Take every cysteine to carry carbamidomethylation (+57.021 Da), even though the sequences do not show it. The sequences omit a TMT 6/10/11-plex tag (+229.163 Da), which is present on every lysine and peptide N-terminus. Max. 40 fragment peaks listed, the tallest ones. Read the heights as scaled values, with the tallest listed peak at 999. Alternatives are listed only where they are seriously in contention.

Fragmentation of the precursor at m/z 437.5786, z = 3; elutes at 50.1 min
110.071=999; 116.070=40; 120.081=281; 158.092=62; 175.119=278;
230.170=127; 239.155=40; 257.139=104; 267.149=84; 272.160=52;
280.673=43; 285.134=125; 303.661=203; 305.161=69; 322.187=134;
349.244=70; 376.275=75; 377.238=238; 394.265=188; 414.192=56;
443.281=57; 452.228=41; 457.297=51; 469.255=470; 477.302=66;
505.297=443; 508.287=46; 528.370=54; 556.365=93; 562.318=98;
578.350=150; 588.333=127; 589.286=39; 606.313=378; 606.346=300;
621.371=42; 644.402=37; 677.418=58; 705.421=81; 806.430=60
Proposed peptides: {"FQTVHFFR": 0.99}
Explained intensity: 80%; Bonds covered: 7 of 7; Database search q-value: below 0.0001; Neutral mass: 1309.714 Da
Annotated peaks:
110.071=999 imm(H); 116.070=40 n/a; 120.081=281 imm(F); 158.092=62 y1-NH3; 175.119=278 y1;
230.170=127 intact tag; 239.155=40 n/a; 257.139=104 internal-HF-CO; 267.149=84 n/a; 272.160=52 n/a;
280.673=43 n/a; 285.134=125 internal-HF; 303.661=203 y4 2+; 305.161=69 y2-NH3; 322.187=134 y2;
349.244=70 a1; 376.275=75 n/a; 377.238=238 b1; 394.265=188 n/a; 414.192=56 n/a;
443.281=57 n/a; 452.228=41 y3-NH3; 457.297=51 n/a; 469.255=470 y3; 477.302=66 a2;
505.297=443 b2; 508.287=46 n/a; 528.370=54 n/a; 556.365=93 n/a; 562.318=98 n/a;
578.350=150 a3; 588.333=127 b3-H2O; 589.286=39 y4-NH3; 606.313=378 y4; 606.346=300 b3;
621.371=42 n/a; 644.402=37 n/a; 677.418=58 n/a; 705.421=81 n/a; 806.430=60 y6

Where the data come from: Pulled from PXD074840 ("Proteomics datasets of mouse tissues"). The sample analysed here came from Mus musculus. The digest was prepared with trypsin. For these measurements the instrument was Orbitrap Exploris 240 and fragmentation was done by HCD.